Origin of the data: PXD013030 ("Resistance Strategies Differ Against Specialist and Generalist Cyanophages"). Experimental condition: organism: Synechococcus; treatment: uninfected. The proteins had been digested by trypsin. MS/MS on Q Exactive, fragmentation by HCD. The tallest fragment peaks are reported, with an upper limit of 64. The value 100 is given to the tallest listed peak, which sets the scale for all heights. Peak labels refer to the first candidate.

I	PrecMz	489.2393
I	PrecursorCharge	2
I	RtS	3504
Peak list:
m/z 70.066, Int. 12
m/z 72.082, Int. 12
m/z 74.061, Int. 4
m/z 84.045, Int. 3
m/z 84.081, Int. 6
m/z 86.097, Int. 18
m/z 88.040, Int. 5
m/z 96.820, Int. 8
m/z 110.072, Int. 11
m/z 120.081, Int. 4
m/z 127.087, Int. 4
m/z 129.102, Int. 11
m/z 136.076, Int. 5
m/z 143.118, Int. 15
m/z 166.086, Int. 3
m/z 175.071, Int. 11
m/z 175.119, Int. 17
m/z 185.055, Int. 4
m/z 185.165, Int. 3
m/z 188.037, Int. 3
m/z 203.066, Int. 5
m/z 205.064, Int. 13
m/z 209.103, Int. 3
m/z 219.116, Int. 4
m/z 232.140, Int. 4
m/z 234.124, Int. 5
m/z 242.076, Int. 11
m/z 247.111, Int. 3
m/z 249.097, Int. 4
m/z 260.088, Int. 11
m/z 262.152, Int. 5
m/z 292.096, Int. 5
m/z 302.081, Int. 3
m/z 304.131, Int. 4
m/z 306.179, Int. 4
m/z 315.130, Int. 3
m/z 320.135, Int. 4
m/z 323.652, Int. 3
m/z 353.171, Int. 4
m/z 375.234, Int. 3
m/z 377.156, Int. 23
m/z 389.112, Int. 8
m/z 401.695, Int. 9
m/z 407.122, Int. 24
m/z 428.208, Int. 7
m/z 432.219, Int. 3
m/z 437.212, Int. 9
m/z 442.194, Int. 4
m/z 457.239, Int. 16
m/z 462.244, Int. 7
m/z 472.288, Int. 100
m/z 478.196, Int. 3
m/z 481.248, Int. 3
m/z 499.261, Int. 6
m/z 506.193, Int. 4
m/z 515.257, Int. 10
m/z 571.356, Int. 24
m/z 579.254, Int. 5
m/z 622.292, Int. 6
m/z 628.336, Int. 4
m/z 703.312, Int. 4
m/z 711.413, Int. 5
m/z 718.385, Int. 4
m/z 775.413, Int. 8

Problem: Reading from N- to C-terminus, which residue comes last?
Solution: The residue is arginine (R).

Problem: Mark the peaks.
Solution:
m/z 175.119: y1
m/z 262.152: y2
m/z 375.234: y3
m/z 472.288: y4
m/z 571.356: y5
m/z 718.385: y6
m/z 775.413: y7
m/z 203.066: b2
m/z 260.088: b3
m/z 407.122: b4
m/z 506.193: b5
m/z 711.413: y7-CH4SO
m/z 185.055: b2-H2O
m/z 242.076: b3-H2O
m/z 389.112: b4-H2O
m/z 442.194: b5-CH4SO
m/z 88.040: a1
m/z 175.071: a2
m/z 478.196: a5
m/z 457.239: parent-CH4SO++
m/z 205.064: int GM[Oxidation]
m/z 219.116: int M[Oxidation]V-CO
m/z 247.111: int M[Oxidation]V
m/z 292.096: int SGM[Oxidation]
m/z 304.131: int GM[Oxidation]V
m/z 70.066: imm. P
m/z 72.082: imm. V
m/z 86.097: imm. L/I

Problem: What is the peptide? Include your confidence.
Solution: {"DSGM[Oxidation]VPISR": "99%"}